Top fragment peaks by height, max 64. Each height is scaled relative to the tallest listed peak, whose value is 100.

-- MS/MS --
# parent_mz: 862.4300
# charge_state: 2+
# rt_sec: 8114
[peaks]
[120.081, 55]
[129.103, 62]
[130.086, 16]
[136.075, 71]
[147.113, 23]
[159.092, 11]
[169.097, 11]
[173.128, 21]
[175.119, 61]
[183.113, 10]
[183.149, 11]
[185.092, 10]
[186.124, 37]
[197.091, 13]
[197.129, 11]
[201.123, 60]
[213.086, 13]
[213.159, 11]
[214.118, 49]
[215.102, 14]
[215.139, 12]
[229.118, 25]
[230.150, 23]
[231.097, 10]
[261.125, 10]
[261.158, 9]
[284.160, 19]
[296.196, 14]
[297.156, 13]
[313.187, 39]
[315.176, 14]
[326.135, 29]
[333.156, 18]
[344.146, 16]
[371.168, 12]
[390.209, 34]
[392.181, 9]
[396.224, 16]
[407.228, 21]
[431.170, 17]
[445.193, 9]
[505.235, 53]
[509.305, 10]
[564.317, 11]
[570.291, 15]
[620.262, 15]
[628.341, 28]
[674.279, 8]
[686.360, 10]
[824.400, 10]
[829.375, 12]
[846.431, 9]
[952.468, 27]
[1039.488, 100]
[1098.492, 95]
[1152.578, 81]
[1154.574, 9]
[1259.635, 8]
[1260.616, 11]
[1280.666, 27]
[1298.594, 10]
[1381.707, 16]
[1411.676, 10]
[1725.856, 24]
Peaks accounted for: y1 +R (175.119) | y3 +SQ (390.209) | y4 +D (505.235) | y5 +N[+0.9840] (620.262) | y9 (1098.492) | y11 +TV (1298.594) | y12 +I (1411.676) | b2 +NV (214.118) | b3 +V (313.187) | b2-NH3 (197.091) | b5-H2O (509.305) | a2 (186.124) | immonium F (120.081) | immonium Y (136.075)
Candidate: NVVITVPAYFN[+0.9840]DSQR (confident)
Mods: deamidation on N11; Monoisotopic mass: 1722.8577 Da; Matched intensity: 36%; Protein: Putative heat shock protein 70 (Hsp70) (A0A3Q0KK62); Protein positions: 165-179; Species: Schistosoma mansoni; Measured neutral mass: 1722.845 Da

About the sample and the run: Sample origin: Schistosoma mansoni. Sample details: material: male head; time: adult, 45 days after mouse infection; sex: male. Digestion of the proteins employed trypsin.